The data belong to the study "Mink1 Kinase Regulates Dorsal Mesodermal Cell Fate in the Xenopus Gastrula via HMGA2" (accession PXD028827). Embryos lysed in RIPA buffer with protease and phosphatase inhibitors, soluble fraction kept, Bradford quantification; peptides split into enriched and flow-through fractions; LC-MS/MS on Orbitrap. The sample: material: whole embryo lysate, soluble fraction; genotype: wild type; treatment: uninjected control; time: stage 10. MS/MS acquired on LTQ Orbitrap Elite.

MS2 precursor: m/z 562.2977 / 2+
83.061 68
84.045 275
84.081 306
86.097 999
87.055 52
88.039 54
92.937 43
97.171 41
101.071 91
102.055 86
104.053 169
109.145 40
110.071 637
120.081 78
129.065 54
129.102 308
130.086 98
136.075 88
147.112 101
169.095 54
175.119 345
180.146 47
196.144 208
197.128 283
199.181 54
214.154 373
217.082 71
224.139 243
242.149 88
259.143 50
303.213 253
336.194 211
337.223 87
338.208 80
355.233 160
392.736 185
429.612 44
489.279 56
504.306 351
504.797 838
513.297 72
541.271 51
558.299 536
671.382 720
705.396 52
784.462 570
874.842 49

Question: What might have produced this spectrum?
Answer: QLLLS(ph)GEKR [0.99]

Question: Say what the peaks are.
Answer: 84.045 imm E-H2O, 84.081 imm K-NH3, 86.097 imm L/I, 101.071 a1, 102.055 imm E, 175.119 y1, 214.154 a2, 224.139 b2-H2O, 242.149 b2, 303.213 y2, 336.194 y6-H3PO4 2+, 337.223 b3-H2O, 338.208 b3-NH3, 355.233 b3, 392.736 y7-H3PO4 2+, 489.279 y4, 558.299 y5-H3PO4, 671.382 y6-H3PO4, 784.462 y7-H3PO4

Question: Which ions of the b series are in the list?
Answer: b2 and b3.

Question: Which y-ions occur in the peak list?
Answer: y1, y2 and y4.